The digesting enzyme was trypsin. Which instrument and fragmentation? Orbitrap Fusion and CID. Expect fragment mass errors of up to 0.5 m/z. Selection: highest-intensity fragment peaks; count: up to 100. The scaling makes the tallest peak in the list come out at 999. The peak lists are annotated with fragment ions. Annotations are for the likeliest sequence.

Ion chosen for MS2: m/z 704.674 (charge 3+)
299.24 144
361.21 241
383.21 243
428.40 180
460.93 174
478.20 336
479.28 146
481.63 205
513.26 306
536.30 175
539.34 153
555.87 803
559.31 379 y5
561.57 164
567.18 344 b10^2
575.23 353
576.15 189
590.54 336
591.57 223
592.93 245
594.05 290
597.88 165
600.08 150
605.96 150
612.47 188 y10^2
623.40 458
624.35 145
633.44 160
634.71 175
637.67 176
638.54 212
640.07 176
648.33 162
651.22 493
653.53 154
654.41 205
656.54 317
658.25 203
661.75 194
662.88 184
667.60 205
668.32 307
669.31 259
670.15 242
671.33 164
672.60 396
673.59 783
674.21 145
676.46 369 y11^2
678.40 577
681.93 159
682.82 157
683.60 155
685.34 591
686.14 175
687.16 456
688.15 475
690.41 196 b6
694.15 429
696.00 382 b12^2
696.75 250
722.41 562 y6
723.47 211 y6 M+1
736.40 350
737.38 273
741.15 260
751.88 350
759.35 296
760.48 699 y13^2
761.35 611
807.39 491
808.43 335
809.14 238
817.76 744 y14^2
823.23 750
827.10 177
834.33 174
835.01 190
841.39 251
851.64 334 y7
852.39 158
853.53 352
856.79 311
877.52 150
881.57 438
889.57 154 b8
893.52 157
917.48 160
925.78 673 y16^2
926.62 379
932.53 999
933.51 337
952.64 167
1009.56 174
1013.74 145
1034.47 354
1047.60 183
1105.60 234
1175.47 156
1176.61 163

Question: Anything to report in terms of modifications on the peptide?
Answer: Negative.

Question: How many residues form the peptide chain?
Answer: It has 18 residues.

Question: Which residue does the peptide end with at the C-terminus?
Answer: Lysine (K)

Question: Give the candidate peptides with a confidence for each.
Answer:
1) FDDTNPAKEDQEYIDAIK (confident)

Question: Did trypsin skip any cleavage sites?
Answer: The sequence shows 1: after K8.

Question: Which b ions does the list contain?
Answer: b6, b8, b10 and b12.

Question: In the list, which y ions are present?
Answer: y5, y6, y7, y10, y11, y13, y14 and y16.

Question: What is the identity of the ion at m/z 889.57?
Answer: Peak m/z 889.57 -> b8: the first 8 residues (FDDTNPAK), charge 1+.